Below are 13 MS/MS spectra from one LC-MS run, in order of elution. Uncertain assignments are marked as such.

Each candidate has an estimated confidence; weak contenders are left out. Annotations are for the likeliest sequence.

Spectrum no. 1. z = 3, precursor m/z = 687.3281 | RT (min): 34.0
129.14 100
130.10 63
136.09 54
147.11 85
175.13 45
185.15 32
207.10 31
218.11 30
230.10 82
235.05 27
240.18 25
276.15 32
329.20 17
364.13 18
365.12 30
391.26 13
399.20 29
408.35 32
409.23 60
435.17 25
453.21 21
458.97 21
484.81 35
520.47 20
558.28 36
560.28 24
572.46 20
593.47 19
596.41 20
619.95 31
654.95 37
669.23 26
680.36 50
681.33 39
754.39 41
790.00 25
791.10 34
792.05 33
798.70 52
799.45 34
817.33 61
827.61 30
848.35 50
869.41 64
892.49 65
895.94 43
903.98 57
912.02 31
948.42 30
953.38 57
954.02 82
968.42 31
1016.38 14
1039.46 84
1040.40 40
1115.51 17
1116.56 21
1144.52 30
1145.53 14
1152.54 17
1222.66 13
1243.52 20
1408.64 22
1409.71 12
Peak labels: 147.11 is y1; 218.11 is y2; 365.12 is y3; 593.47 is y5; 680.36 is y6; 817.33 is y7; 409.23 is y7++; 458.97 is y8++; 596.41 is y10++; 558.28 is y14+++; 619.95 is y16+++; 754.39 is b7; 869.41 is b8; 435.17 is b8++; 1016.38 is b9; 1144.52 is b10; 1243.52 is b11; 798.70 is b14++; 848.35 is b15++; 129.14 is y1-H2O; 790.00 is b14-H2O++; 948.42 is b17-H2O++; 175.13 is a2; 1145.53 is b10 isotope
Best match: TTGEHEVS[Formyl]FQVHSEVFAK
Chance of being right: 65%
Other possibilities: [Formyl]-TTGEHEVSFQVHSEVFAK, 10%; TT[Formyl]GEHEVSFQVHSEVFAK, 5%; other, 20%
Same sequence; the site is what is uncertain.

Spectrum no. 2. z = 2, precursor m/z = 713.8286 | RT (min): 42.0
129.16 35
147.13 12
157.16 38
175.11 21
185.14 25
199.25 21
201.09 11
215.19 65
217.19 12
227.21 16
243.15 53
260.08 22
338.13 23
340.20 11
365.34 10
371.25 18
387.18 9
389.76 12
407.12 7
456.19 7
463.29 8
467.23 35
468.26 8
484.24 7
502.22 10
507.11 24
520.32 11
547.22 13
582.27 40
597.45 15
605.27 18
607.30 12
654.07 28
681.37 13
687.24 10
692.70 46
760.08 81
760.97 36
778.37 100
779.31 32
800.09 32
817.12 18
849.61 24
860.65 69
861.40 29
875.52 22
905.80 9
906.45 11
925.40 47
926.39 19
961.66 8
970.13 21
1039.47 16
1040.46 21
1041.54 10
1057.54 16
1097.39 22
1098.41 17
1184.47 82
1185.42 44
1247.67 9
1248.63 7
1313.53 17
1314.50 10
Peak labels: 175.11 is y1; 338.13 is y2; 467.23 is y3; 582.27 is y4; 681.37 is y5; 778.37 is y6; 389.76 is y6++; 925.40 is y7; 463.29 is y7++; 1040.46 is y8; 1097.39 is y9; 1184.47 is y10; 1313.53 is y11; 243.15 is b2; 387.18 is b4; 502.22 is b5; 157.16 is y1-H2O; 484.24 is b5-H2O; 215.19 is a2; 468.26 is y3 isotope; 779.31 is y6 isotope; 926.39 is y7 isotope; 1041.54 is y8 isotope; 1098.41 is y9 isotope; 1185.42 is y10 isotope; 1314.50 is y11 isotope
Best match: IESGDFPVN[Deamidated]EYR
Chance of being right: 98%
Calculated mass: 1425.6412 Da | Precursor error: +1.0 ppm | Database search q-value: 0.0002

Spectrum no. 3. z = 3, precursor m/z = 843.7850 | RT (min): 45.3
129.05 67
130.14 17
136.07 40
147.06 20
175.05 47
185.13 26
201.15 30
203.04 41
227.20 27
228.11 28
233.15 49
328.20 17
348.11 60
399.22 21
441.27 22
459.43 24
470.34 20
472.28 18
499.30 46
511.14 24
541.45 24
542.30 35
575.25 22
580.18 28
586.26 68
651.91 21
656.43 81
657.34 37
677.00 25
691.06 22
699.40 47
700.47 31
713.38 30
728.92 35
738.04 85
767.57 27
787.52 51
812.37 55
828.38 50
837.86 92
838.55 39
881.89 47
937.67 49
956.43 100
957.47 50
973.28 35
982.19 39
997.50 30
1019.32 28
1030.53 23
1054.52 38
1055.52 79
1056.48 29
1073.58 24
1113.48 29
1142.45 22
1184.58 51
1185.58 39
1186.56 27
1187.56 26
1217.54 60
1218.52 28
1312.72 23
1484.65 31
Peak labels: nothing assigned
Best match: not identified

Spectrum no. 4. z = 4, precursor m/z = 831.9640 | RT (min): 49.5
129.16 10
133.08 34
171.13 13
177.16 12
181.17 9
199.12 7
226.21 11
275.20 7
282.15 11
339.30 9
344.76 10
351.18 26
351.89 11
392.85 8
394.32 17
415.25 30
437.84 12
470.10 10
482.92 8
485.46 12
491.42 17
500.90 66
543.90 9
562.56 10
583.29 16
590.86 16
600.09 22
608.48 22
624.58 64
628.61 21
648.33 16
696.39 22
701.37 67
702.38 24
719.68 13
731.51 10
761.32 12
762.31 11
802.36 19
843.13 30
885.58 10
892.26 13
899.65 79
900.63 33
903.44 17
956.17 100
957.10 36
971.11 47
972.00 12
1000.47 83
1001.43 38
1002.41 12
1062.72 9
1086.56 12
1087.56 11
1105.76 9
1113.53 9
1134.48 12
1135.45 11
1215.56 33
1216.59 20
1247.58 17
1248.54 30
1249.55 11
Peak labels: nothing assigned
Best match: no confident match

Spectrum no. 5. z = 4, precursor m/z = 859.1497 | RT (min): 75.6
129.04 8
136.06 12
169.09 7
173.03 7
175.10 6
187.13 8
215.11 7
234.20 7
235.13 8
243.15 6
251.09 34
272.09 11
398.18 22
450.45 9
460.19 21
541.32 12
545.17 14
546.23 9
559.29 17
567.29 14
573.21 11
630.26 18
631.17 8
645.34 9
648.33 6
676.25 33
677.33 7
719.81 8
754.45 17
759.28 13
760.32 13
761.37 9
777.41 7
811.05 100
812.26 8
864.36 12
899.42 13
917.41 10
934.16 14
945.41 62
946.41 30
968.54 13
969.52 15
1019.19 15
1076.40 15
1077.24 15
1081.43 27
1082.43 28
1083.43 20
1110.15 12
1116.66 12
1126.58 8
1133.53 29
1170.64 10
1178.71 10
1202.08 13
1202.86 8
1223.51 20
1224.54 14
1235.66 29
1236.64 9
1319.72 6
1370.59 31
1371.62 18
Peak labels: 175.10 is y1; 272.09 is y2; 187.13 is y3++; 460.19 is y4; 559.29 is y5; 630.26 is y6; 777.41 is y7; 864.36 is y8; 1202.08 is y21++; 645.34 is b5; 759.28 is b6; 917.41 is b8; 573.21 is b10++; 1235.66 is b21++; 541.32 is y5-H2O; 945.41 is y9-H2O; 1370.59 is y12-H2O; 899.42 is b8-H2O; 1319.72 is b23-H2O++; 129.04 is a1; 136.06 is immonium Y; 631.17 is y6 isotope; 946.41 is y9-H2O isotope; 1371.62 is y12-H2O isotope
Best match: RYPEVNASIDGDDVVYHNYFDVSM[Oxidation]AVSTPR with an M+1 precursor
Chance of being right: 80%
Other possibilities: RYPEVNASIDGDDVVYHN[Deamidated]YFDVSM[Oxidation]AVSTPR, 5%
The 1 Da shift has two readings: isotope or deamidation.

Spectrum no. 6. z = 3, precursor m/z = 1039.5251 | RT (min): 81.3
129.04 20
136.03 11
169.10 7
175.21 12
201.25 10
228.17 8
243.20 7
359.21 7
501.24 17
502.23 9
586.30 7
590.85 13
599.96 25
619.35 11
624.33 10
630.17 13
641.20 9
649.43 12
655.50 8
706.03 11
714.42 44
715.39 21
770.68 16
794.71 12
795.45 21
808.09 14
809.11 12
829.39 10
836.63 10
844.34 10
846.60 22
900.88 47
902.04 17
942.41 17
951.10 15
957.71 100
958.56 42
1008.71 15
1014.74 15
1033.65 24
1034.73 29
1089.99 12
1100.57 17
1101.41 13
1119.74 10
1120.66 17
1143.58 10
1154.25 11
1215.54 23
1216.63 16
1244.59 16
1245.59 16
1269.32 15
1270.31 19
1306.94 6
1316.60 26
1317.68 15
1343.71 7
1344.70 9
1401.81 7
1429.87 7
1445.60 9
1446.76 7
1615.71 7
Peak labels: 175.21 is y1; 359.21 is y3; 714.42 is y6; 829.39 is y7; 942.41 is y8; 1100.57 is y10; 1215.54 is y11; 1316.60 is y12; 1445.60 is y13; 599.96 is b10++; 649.43 is b11++; 706.03 is b12++; 770.68 is b13++; 951.10 is b16++; 1008.71 is b17++; 844.34 is y15-H2O++; 586.30 is a5; 900.88 is b15++ or y16-H2O++; 715.39 is y6 isotope; 1101.41 is y10 isotope; 1216.63 is y11 isotope; 1317.68 is y12 isotope; 1446.76 is y13 isotope
Best match: VEQRTDLDKLVIEMETN[Deamidated]GTIDPEEAIR with an M+1 precursor
Chance of being right: 90%
Calculated mass: 3114.5391 Da

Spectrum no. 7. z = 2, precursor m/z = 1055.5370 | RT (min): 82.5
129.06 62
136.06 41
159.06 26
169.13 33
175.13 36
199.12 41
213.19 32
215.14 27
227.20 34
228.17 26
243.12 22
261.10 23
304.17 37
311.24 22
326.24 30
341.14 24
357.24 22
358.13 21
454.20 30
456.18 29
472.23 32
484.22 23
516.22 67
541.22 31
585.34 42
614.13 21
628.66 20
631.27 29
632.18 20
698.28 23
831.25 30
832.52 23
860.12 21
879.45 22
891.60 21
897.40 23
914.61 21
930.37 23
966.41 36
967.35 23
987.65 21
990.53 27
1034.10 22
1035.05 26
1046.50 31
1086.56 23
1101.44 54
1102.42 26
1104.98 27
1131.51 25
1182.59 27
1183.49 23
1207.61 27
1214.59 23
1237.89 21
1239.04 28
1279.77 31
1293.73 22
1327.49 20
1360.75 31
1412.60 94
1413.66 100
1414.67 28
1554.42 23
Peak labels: 175.13 is y1; 304.17 is y2; 516.22 is y4; 631.27 is y5; 831.25 is y7; 930.37 is y8; 1101.44 is y10; 1214.59 is y11; 1412.60 is y13; 227.20 is b2; 341.14 is b4; 456.18 is b5; 698.28 is b7; 1279.77 is b13; 879.45 is b9-NH3; 199.12 is a2; 1046.50 is parent-H2O++; 1102.42 is y10 isotope; 1413.66 is y13 isotope
Best match: ILGGDLEPTLGNVSLDPN[Deamidated]ER
Chance of being right: 98%
Calculated mass: 2109.0590 Da | Precursor error: +0.2 ppm | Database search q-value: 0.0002

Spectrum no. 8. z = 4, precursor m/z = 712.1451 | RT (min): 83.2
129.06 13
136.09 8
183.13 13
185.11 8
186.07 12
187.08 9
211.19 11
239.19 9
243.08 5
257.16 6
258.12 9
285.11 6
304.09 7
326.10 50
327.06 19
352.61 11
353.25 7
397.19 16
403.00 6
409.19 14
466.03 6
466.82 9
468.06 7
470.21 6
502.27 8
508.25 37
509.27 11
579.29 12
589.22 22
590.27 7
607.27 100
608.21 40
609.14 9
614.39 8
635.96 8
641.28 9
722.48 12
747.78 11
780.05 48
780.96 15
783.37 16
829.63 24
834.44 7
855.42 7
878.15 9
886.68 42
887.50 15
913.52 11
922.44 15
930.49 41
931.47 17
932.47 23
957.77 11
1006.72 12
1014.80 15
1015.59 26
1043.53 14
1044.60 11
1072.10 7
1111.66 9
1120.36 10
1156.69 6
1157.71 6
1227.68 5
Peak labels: nothing assigned
Best match: not identified

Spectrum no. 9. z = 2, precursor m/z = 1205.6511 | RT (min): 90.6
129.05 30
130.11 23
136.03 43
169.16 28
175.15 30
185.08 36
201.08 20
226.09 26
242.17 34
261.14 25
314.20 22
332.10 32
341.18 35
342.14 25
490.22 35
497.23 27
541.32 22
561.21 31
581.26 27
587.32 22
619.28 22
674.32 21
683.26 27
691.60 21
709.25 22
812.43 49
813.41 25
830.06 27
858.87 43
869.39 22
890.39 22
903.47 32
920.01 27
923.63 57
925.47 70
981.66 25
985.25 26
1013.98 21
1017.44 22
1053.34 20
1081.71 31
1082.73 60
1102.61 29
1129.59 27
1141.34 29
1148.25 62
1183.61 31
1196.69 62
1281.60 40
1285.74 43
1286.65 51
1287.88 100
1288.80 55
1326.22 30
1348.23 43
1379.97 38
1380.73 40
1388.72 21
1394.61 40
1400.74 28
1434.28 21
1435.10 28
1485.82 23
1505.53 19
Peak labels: 261.14 is y2; 332.10 is y3; 490.22 is y5; 561.21 is y6; 674.32 is y7; 903.47 is y10; 1129.59 is y12; 1485.82 is y15; 985.25 is y20++; 1148.25 is y23++; 541.32 is b5; 925.47 is b9; 1281.60 is b12; 1394.61 is b13; 129.05 is y1-H2O; 314.20 is y3-H2O; 1196.69 is parent-H2O++
Best match: N[Deamidated]GLRVTPADQIDIITGALAGTANK
Chance of being right: 95%
Calculated mass: 2409.2864 Da | Precursor error: +0.5 ppm | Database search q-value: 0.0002

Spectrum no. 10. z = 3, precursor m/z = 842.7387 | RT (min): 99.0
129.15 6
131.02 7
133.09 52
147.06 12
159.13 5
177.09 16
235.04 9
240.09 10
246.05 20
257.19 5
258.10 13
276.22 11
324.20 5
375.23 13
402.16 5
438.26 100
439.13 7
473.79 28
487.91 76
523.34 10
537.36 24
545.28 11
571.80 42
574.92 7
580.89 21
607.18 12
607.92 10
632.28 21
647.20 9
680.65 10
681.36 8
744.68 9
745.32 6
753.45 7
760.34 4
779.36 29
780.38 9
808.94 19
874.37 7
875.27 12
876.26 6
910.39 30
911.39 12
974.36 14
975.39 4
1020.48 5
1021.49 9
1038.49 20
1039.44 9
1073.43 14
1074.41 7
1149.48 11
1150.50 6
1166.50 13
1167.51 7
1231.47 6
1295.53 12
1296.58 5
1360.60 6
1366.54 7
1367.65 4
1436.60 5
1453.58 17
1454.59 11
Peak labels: 147.06 is y1; 276.22 is y2; 375.23 is y3; 545.28 is y5; 632.28 is y6; 779.36 is y7; 910.39 is y8; 1038.49 is y9; 1166.50 is y10; 1295.53 is y11; 1366.54 is y12; 1453.58 is y13; 246.05 is b2; 647.20 is b5; 324.20 is b5++; 760.34 is b6; 875.27 is b7; 438.26 is b7++; 974.36 is b8; 487.91 is b8++; 1073.43 is b9; 537.36 is b9++; 580.89 is b10++; 1231.47 is b11; 1360.60 is b12; 680.65 is b12++; 744.68 is b13++; 808.94 is b14++; 874.37 is b15++; 129.15 is y1-H2O; 258.10 is y2-H2O; 1020.48 is y9-H2O; 1021.49 is y9-NH3; 1149.48 is y10-NH3; 1436.60 is y13-NH3; 571.80 is b10-H2O++; 607.18 is b11-H2O++; 780.38 is y7 isotope; 876.26 is b7 isotope; 911.39 is y8 isotope; 975.39 is b8 isotope; 1039.44 is y9 isotope; 1074.41 is b9 isotope; 1150.50 is y10-NH3 isotope; 1167.51 is y10 isotope; 1296.58 is y11 isotope; 1367.65 is y12 isotope; 1454.59 is y13 isotope
Best match: [Carbamyl]-AMTYHLDVVSAEQQMFSGLVEK
Chance of being right: 60%
Other possibilities: other, 40%

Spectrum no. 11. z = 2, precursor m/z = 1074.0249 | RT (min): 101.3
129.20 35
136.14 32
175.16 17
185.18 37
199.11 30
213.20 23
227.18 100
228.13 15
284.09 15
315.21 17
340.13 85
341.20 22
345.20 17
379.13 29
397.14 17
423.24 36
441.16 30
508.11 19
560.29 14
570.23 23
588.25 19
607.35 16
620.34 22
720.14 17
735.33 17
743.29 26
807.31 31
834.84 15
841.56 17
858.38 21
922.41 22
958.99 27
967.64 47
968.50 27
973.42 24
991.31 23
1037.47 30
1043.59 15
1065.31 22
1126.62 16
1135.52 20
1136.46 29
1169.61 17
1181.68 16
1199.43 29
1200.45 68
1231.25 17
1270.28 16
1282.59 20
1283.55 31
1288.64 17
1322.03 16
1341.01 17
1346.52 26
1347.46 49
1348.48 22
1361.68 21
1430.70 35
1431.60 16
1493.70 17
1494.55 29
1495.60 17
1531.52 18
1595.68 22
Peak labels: 175.16 is y1; 379.13 is y3; 508.11 is y4; 607.35 is y5; 807.31 is y7; 922.41 is y8; 1037.47 is y9; 1200.45 is y10; 1347.46 is y11; 1494.55 is y12; 1595.68 is y13; 967.64 is y16++; 213.20 is b2; 958.99 is y16-H2O++; 185.18 is a2; 136.14 is immonium Y; 1348.48 is y11 isotope; 1495.60 is y12 isotope
Best match: IVPELTFFYDN[Deamidated]SLVEGM[Oxidation]R
Chance of being right: 98%
Calculated mass: 2146.0293 Da | Precursor error: +2.8 ppm | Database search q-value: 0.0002

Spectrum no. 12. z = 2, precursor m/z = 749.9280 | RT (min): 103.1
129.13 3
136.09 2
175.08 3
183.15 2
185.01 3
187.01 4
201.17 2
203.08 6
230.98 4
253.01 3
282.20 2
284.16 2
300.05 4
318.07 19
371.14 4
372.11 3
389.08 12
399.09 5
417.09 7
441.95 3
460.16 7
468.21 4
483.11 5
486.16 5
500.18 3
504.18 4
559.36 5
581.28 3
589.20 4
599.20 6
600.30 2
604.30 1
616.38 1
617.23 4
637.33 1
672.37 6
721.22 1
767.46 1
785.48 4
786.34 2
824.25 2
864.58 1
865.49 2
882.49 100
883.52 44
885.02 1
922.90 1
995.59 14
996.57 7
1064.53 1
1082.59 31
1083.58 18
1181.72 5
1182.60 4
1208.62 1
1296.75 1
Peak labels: 460.16 is y4; 559.36 is y5; 672.37 is y6; 785.48 is y7; 882.49 is y8; 441.95 is y8++; 995.59 is y9; 1082.59 is y10; 1181.72 is y11; 203.08 is b2; 318.07 is b3; 417.09 is b4; 504.18 is b5; 617.23 is b6; 767.46 is y7-H2O; 865.49 is y8-NH3; 185.01 is b2-H2O; 300.05 is b3-H2O; 399.09 is b4-H2O; 486.16 is b5-H2O; 599.20 is b6-H2O; 389.08 is a4; 589.20 is a6; 786.34 is y7 isotope; 883.52 is y8 isotope; 996.57 is y9 isotope; 1083.58 is y10 isotope; 1182.60 is y11 isotope
Best match: SN[Deamidated]DVSLPILVLTAR
Chance of being right: 98%
Calculated mass: 1497.8403 Da | Precursor error: +0.8 ppm | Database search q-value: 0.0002

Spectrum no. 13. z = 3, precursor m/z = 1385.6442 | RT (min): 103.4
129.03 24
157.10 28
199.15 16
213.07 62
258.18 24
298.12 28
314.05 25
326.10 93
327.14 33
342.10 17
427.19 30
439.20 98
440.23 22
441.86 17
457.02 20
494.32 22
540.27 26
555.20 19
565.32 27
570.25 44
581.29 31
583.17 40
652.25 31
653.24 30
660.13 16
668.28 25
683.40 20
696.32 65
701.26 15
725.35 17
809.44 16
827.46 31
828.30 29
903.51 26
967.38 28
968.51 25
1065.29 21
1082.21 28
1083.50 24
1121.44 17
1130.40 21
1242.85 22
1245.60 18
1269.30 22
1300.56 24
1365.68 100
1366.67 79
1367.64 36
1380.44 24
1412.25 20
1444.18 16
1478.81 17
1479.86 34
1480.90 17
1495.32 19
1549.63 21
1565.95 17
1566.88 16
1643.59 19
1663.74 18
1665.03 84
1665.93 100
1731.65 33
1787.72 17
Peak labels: 581.29 is y5; 652.25 is y6; 967.38 is y9; 1365.68 is y12; 683.40 is y12++; 1478.81 is y13; 1549.63 is y14; 1663.74 is y15; 1300.56 is y23++; 1479.86 is y26++; 1565.95 is y28++; 1665.03 is y30++; 157.10 is b2; 258.18 is b3; 583.17 is b6; 696.32 is b7; 827.46 is b8; 1444.18 is b27++; 1787.72 is b33++; 565.32 is b6-H2O; 809.44 is b8-H2O; 555.20 is a6; 668.28 is a7; 129.03 is a2 or y1-H2O; 1082.21 is y10 or b11; 1366.67 is y12 isotope
Best match: GVTPDIIMPTGN[Deamidated]EETETGEKFEDNALPWDSIDAATYVK
Chance of being right: 55%
Other possibilities: GVTPDIIMPTGNEETETGEKFEDN[Deamidated]ALPWDSIDAATYVK, 10%; other, 35%
Same sequence; the site is what is uncertain.

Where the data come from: Protease used: trypsin. Spectra were recorded on Orbitrap Fusion using HCD fragmentation. The fragment scans are low resolution (about ±0.5 m/z).